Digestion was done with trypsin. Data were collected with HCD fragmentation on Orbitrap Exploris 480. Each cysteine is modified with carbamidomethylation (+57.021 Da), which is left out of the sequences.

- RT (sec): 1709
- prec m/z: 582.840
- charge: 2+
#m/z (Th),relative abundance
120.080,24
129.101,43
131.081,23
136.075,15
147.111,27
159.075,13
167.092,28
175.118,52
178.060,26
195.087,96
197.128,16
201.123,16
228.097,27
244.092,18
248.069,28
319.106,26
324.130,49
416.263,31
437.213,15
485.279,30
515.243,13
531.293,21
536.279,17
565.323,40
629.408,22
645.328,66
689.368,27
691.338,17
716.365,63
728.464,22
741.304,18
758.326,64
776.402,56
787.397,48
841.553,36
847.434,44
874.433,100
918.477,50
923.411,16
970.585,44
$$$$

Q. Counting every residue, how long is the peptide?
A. The peptide has 10 residues.

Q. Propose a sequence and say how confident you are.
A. GHELVIQQLK (high)

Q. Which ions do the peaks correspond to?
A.
129.10  y1-H2O
147.11  y1
167.09  a2
195.09  b2
324.13  b3
437.21  b4
536.28  b5
629.41  y5
728.46  y6
841.55  y7
970.59  y8

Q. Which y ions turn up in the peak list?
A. y1, y5, y6, y7 and y8.

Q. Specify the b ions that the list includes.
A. b2, b3, b4 and b5.